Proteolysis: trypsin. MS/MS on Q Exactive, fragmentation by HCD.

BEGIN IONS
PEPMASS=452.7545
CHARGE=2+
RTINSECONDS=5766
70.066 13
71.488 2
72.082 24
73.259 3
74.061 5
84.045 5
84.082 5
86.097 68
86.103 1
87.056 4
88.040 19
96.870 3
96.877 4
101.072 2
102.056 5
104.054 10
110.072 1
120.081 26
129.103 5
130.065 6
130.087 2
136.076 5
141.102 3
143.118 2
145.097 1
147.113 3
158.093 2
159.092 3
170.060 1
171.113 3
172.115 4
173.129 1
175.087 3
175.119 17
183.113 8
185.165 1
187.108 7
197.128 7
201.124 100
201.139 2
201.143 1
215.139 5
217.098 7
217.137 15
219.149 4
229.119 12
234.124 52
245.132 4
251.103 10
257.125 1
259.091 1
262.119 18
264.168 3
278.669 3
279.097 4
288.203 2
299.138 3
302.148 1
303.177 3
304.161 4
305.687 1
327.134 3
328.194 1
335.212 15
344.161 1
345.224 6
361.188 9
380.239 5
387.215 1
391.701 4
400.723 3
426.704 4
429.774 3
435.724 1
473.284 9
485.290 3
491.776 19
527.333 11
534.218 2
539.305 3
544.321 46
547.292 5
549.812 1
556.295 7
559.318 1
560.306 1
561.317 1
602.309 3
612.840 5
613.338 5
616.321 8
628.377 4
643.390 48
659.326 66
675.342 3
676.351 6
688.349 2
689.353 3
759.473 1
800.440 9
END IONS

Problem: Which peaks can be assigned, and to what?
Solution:
| m/z | ion |
|---|---|
| 86.097 | imm. L/I |
| 234.124 | a2 |
| 643.390 | y6 |
| 544.321 | y5 |
| 120.081 | imm. F |
| 72.082 | imm. V |
| 262.119 | b2 |
| 175.119 | y1 |
| 361.188 | b3 |
| 473.284 | y4 |
| 345.224 | y3 |
| 84.045 | imm. Q-NH3 |
| 87.056 | a1 |
| 288.203 | y2 |
| 158.093 | y1-NH3 |
| 101.072 | imm. Q |
| 387.215 | y7-NH3++ |
| 257.125 | internal AQG |
| 344.161 | b3-NH3 |

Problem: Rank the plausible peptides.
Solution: NFVAQGLR, very high